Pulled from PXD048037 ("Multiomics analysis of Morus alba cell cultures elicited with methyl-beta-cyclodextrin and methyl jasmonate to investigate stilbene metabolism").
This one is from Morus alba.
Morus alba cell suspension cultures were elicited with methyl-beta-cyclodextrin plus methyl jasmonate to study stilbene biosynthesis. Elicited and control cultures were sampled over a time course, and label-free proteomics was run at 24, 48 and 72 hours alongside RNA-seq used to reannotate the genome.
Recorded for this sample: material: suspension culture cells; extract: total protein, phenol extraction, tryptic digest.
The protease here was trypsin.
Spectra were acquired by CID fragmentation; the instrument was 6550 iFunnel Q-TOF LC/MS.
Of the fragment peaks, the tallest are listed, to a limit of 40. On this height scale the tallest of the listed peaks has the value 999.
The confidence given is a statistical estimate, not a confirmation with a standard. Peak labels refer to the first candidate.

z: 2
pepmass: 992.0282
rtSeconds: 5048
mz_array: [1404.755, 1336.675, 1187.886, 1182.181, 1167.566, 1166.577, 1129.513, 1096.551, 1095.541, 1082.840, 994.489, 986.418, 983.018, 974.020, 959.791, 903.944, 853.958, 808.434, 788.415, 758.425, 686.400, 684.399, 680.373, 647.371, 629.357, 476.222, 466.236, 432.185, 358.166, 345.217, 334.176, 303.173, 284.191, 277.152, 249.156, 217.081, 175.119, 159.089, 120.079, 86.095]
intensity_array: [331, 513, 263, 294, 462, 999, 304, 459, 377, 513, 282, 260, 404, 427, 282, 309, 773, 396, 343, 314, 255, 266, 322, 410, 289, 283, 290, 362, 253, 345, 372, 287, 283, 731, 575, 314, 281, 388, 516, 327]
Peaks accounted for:
y10: 1166.577
y16²⁺: 853.958
b2: 277.152
a2: 249.156
y12: 1336.675
y9 M+1: 1096.551
b6: 647.371
p-H2O²⁺: 983.018
y6: 808.434
y9: 1095.541
int. YLG: 334.176
y15-H2O²⁺: 788.415
b14: 1404.755
immonium L/I: 86.095
y5: 680.373
int. TD: 217.081
y3: 466.236
b6-H2O: 629.357
y2: 303.173
y8: 994.489
y1: 175.119
b7-H2O: 686.400
Top candidate: LYLGLSGLATDAQTLYQR (0.99)
Mods: none; Molecular formula: C89H143N23O28; Mass error: -2.7 ppm; Share of listed intensity explained: 60%; Bonds covered: 11 of 17; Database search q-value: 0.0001; Source protein: Proteasome subunit beta type-3-A (L484_013374, W9QYY7); Residues: 49-66; Observed mass: 1982.042 Da